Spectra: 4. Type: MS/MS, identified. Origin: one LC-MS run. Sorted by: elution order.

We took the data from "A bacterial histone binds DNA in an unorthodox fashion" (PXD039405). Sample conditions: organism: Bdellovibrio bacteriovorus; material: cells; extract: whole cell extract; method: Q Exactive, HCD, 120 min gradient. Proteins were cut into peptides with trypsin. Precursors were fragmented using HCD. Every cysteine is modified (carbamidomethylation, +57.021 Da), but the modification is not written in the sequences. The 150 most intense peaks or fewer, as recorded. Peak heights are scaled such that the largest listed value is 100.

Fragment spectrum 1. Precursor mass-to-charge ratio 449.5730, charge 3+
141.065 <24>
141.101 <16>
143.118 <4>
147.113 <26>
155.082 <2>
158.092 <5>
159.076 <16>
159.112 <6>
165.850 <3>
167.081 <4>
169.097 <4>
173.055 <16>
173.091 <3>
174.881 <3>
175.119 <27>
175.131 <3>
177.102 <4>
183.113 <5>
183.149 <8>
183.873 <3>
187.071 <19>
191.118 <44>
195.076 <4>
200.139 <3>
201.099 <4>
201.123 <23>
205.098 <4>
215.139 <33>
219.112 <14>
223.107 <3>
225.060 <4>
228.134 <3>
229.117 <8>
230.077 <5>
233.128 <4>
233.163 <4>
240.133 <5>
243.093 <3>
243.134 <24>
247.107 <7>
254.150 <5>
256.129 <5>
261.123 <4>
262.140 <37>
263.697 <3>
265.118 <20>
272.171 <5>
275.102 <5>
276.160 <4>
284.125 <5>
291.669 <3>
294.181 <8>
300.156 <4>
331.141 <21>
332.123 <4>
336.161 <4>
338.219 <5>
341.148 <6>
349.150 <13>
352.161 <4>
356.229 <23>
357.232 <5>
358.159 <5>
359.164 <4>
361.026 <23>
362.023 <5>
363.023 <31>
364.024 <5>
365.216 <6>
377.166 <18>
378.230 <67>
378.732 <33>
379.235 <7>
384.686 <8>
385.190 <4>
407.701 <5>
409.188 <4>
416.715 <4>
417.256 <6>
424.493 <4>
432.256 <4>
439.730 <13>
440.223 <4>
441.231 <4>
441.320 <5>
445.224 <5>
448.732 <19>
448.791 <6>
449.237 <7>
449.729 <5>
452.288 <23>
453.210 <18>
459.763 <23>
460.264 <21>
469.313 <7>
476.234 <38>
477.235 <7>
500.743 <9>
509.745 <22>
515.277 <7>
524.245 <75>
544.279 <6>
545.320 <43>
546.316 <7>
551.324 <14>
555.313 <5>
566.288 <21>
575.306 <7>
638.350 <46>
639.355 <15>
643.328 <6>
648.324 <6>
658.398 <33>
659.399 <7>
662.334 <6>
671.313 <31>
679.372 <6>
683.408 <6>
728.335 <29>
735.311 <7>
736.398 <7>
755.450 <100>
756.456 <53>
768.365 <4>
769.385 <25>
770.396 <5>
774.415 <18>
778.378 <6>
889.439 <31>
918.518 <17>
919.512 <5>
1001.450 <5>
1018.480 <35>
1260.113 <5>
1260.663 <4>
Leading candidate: ADLEYPLQNKR, 99%
Monoisotopic mass: 1345.6990 Da; Stretches of unproven order: A1-D2, N9-K10
Peak labels: 158.09 is y1-17, 159.08 is a2, 175.12 is y1, 187.07 is b2, 300.16 is b3, 358.16 is int. DLE, 378.23 is y6(2+), 378.73 is y6(2+) M+1, 379.24 is y6(2+) M+2, 417.26 is y3, 459.76 is y7(2+), 460.26 is y7(2+) M+1, 515.28 is y8-18(2+), 545.32 is y4, 658.40 is y5, 659.40 is y5 M+1, 671.31 is b6-18, 755.45 is y6, 756.46 is y6 M+1, 918.52 is y7

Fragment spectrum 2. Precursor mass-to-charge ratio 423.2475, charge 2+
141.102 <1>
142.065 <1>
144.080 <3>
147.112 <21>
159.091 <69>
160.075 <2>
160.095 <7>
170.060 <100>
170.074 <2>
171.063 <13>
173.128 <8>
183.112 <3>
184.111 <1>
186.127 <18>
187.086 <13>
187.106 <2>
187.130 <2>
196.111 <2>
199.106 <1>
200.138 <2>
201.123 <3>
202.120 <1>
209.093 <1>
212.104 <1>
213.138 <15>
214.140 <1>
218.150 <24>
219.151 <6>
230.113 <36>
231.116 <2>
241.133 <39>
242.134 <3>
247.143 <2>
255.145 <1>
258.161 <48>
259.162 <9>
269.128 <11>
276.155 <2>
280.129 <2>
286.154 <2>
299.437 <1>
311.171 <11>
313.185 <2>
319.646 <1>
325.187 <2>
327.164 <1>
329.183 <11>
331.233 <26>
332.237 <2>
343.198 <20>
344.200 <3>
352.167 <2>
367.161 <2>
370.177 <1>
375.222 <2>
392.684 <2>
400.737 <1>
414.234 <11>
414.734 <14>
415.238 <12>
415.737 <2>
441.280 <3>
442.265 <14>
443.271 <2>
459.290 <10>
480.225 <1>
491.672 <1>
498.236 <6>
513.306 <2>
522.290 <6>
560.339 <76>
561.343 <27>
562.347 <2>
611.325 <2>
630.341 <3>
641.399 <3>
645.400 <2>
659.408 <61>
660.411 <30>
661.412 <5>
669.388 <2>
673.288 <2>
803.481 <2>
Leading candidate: WVTQLAK, 99%
Monoisotopic mass: 844.4807 Da; Stretches of unproven order: none
Peak labels: 147.11 is y1, 159.09 is immonium W, 160.10 is immonium W M+1, 200.14 is y2-18, 201.12 is y2-17, 202.12 is int. TQ-28, 212.10 is int. TQ-18, 218.15 is y2, 219.15 is y2 M+1, 230.11 is int. TQ, 231.12 is int. TQ M+1, 258.16 is a2, 259.16 is a2 M+1, 286.15 is b2, 311.17 is int. VTQ-18, 313.19 is int. QLA, 325.19 is int. TQL-18, 329.18 is int. VTQ, 331.23 is y3, 332.24 is y3 M+1, 343.20 is int. TQL, 344.20 is int. TQL M+1, 414.23 is int. TQLA, 414.73 is prec-17(2+), 415.24 is prec-17(2+) M+1, 415.74 is prec-17(2+) M+2, 441.28 is y4-18, 442.27 is y4-17, 443.27 is y4-17 M+1, 459.29 is y4, 498.24 is b4-17, 560.34 is y5, 561.34 is y5 M+1, 562.35 is y5 M+2, 641.40 is y6-18, 659.41 is y6, 660.41 is y6 M+1, 661.41 is y6 M+2

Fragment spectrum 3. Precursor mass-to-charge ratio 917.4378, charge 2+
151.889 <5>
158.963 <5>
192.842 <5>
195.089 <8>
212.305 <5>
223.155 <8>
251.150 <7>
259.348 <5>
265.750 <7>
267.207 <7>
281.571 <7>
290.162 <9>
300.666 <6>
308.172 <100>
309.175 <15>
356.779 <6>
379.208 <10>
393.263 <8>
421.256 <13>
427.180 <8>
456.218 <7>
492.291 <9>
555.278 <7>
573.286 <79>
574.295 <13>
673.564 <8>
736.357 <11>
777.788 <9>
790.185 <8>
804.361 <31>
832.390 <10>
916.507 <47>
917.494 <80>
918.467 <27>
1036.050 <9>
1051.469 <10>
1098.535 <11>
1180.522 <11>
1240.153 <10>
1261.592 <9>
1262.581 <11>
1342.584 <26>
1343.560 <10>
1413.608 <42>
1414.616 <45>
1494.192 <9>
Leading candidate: IGHIAYEEANYPEAEK, 90%
Monoisotopic mass: 1832.8581 Da; Stretches of unproven order: I1-G2, Y6-N10, P12-K16
Peak labels: 195.09 is int. GH, 223.16 is int. HI-28, 251.15 is int. HI, 290.16 is b3-18, 308.17 is b3, 309.18 is b3 M+1, 379.21 is int. GHIA, 393.26 is a4, 421.26 is b4, 427.18 is int. PEAE, 492.29 is b5, 555.28 is y5-18, 573.29 is y5, 574.30 is y5 M+1, 736.36 is y6, 832.39 is y14(2+), 1098.54 is b10, 1261.59 is b11, 1342.58 is y11, 1413.61 is y12, 1414.62 is y12 M+1

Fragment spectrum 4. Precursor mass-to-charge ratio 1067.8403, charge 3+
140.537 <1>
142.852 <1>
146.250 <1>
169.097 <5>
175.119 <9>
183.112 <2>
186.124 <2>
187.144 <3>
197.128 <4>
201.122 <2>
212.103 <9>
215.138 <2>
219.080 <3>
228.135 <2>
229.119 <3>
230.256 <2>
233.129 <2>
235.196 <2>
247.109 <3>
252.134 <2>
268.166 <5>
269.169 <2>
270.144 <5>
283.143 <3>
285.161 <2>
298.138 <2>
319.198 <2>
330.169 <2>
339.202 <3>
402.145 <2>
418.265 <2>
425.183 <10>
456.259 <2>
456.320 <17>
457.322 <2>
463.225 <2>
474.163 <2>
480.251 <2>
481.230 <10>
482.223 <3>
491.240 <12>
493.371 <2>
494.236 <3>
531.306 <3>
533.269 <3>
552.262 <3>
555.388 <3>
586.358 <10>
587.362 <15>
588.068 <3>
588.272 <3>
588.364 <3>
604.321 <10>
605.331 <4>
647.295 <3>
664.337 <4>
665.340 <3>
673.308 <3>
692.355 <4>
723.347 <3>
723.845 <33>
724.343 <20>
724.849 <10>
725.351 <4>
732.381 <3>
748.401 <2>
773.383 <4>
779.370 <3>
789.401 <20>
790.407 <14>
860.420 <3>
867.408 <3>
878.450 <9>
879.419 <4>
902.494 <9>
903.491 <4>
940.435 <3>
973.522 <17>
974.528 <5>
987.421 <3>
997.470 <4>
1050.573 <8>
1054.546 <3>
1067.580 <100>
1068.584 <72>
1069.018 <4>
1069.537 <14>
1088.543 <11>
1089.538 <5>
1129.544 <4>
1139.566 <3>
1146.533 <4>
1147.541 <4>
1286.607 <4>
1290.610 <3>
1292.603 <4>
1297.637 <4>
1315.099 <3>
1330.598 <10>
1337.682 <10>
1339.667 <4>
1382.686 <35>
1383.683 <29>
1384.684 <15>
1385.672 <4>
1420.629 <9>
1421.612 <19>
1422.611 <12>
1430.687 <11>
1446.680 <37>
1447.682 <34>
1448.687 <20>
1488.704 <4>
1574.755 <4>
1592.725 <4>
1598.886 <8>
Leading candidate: SMNSLGTMLTGAYTEVVPNM(+15.99)DALGQLGMQR, 90%
Monoisotopic mass: 3200.4974 Da; Stretches of unproven order: S1-M2, N3-V16, P18-M20, G27-Q29
Peak labels: 175.12 is y1, 219.08 is b2, 402.15 is b4-18, 474.16 is int. PNM(+15.99)D, 491.24 is y4, 604.32 is y5, 723.85 is y13(2+), 724.34 is y13(2+) M+1, 724.85 is y13(2+) M+2, 725.35 is y13(2+) M+3, 732.38 is y6, 773.38 is y14(2+), 789.40 is y7, 790.41 is y7 M+1, 902.49 is y8, 903.49 is y8 M+1, 973.52 is y9, 974.53 is y9 M+1, 1088.54 is y10, 1089.54 is y10 M+1, 1146.53 is b12-18, 1147.54 is b12-18 M+1, 1297.64 is y24-18(2+), 1382.69 is y26-18(2+), 1446.68 is y13, 1447.68 is y13 M+1, 1448.69 is y13 M+2